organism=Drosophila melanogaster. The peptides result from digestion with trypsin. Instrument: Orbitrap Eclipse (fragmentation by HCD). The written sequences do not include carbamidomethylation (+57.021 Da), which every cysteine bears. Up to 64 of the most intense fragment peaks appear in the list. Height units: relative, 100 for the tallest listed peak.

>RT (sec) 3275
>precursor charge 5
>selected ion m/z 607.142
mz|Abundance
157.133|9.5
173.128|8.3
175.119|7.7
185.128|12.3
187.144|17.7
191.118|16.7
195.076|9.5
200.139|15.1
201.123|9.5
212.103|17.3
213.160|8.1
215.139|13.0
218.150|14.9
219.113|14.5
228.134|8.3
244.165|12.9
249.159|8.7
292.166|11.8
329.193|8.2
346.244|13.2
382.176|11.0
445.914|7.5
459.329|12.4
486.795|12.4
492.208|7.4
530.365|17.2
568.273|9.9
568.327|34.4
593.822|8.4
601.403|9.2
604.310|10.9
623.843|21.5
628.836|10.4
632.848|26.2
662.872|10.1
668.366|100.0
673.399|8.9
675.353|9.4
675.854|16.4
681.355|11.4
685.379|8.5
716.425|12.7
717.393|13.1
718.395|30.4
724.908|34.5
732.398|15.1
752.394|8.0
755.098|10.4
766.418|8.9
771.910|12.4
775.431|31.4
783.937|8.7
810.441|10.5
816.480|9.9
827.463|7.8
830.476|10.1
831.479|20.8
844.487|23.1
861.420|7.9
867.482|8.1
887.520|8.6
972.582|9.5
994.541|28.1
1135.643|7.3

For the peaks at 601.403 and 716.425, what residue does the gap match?
Gap of 115.022 observed, consistent with residue mass 115.027 for aspartate (D).

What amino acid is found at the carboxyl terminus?
That is lysine (K).

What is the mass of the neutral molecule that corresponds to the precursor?
3030.674 Da, where the mass equals 5 times (m/z − 1.00728).

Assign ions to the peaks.
218.15: y2, 346.24: y3, 459.33: y4, 530.37: y5, 601.40: y6, 716.43: y7, 844.49: y8, 972.58: y9, 486.80: y9++, 1135.64: y10, 568.33: y10++, 632.85: y11++, 668.37: y12++, 445.91: y12+++, 724.91: y13++, 775.43: y14++, 212.10: b2, 568.27: b5, 681.36: b6, 752.39: b7, 628.84: b11++, 685.38: b12++, 200.14: y2-H2O, 201.12: y2-NH3, 827.46: y8-NH3, 623.84: y11-H2O++, 195.08: b2-NH3, 157.13: int LA-CO, 185.13: int LA, 187.14: int LT-CO, 215.14: int LT, 228.13: int NL, 292.17: int YK

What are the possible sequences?
NPNLELAQTKFLLTLAEYKQDAALKAK
Match probability: 0.99
Likely co-fragmented peptide: AFYILSSWPK, 2+, precursor 606.33. Ions: 219.11: b2, 244.17: y2, 382.18: b3, 604.31: y5, 717.39: y6, 830.48: y7